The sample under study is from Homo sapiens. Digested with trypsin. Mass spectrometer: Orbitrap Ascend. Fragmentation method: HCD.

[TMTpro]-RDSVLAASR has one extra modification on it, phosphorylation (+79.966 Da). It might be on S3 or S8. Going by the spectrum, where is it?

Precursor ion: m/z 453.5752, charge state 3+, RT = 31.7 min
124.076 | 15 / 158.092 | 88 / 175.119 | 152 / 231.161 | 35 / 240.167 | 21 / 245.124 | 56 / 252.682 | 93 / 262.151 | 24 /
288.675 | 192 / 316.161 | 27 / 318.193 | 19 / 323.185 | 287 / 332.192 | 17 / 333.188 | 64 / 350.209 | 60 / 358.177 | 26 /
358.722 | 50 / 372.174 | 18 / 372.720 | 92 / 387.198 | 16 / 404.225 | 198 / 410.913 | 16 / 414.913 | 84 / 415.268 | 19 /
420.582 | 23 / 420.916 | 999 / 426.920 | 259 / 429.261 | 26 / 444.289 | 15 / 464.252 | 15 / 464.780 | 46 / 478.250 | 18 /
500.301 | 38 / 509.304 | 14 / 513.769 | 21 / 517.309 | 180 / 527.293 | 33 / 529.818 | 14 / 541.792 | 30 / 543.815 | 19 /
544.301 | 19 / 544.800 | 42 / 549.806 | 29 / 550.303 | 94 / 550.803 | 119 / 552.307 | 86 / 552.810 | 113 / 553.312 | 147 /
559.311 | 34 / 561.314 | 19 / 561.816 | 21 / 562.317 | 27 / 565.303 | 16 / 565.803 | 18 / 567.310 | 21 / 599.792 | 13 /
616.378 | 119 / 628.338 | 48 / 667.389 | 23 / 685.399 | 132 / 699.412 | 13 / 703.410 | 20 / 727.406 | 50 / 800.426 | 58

Judged by y4 at 404.225, y5 at 517.309 and y6 at 616.378, the fit is to S3 and not to S8. The site is S3, and the peptide is written [TMTpro]-RDS[Phospho]VLAASR.

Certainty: 99%
Assigned peaks: 175.119 (y1), 262.151 (y2), 333.188 (y3), 404.225 (y4), 517.309 (y5), 616.378 (y6), 231.161 (b1 2+), 288.675 (b2 2+), 372.174 (b3 2+), 478.250 (b5 2+), 513.769 (b6 2+), 158.092 (y1-NH3), 245.124 (y2-NH3), 316.161 (y3-NH3), 387.198 (y4-NH3), 685.399 (y7-H3PO4), 800.426 (y8-H3PO4), 559.311 (b2-NH3), 323.185 (b3-H3PO4 2+), 372.720 (b4-H3PO4 2+), 429.261 (b5-H3PO4 2+), 464.780 (b6-H3PO4 2+), 500.301 (b7-H3PO4 2+), 543.815 (b8-H3PO4 2+), 420.916 (p-H3PO4 3+)